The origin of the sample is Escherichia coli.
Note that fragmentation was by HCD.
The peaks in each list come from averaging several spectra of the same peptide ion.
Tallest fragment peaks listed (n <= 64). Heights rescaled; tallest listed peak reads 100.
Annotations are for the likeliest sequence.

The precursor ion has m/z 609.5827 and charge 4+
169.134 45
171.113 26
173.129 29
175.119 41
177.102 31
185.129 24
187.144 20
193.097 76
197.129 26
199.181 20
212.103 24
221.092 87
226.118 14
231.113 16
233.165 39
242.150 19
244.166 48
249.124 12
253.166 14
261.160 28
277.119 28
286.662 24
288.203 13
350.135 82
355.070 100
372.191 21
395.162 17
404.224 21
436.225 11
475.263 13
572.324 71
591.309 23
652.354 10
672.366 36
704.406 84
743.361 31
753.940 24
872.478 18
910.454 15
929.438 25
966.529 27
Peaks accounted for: 175.12 = y1; 226.12 = int PAG; 253.17 = b2-NH3; 286.66 = y6++; 404.22 = y4; 475.26 = y5; 704.41 = y14++; 743.36 = b6; 753.94 = y15++; 929.44 = b7; 966.53 = y10
Sequence: LRQQGC(cam)WVTAIRPPTVPAGTAR (high)
Molecular formula: C106H175N35O29S; Theoretical neutral mass: 2434.3016 Da; Protein: 8-amino-7-oxononanoate synthase (bioF, P12998); Location: 338-359